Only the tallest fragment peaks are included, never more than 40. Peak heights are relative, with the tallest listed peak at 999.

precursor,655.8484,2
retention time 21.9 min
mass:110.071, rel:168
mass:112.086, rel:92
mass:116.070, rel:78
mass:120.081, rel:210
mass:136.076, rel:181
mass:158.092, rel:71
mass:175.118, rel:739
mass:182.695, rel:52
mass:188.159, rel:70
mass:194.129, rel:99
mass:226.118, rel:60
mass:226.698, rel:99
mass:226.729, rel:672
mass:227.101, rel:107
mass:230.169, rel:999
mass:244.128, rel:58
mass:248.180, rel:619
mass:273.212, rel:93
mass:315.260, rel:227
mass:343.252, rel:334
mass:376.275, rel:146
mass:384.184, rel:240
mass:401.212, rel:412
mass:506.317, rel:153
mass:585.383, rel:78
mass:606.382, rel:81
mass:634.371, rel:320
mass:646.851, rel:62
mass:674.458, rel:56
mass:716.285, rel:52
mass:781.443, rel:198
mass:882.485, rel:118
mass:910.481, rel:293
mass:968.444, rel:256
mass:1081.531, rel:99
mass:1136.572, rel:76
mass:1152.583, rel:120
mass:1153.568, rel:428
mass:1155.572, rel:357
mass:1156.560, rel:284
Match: [TMT6plex]-LYQFEPER
ID confidence: 99%
Could also be: n/a
Modified residues: a TMT 6/10/11-plex tag on the N-terminus | Chemical formula: C58[13C]4H92N13[15N]O17 | Monoisotopic mass: 1309.6869 Da | Explained intensity: 58% | Bond coverage: 6 of 7 | Measured neutral mass: 1309.682 Da
Fragment matches: y1 = 175.118; y3 = 401.212; y7 = 968.444; b1 = 343.252; b2 = 506.317; b3 = 634.371; b4 = 781.443; b5 = 910.481; b7 = 1136.572; y1-17 = 158.092; y3-17 = 384.184; a1 = 315.260; a3 = 606.382; a5 = 882.485; prec-18^2 = 646.851; int. EP = 227.101; immonium R-17 = 112.086; immonium F = 120.081; immonium Y = 136.076; intact tag = 230.169

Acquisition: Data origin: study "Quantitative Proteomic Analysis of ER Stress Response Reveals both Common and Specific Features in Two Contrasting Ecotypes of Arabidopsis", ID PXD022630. The sample was taken from Arabidopsis thaliana. Sample details: material: whole seedlings. Peptides were generated by digestion with trypsin. These are HCD spectra acquired on Q Exactive.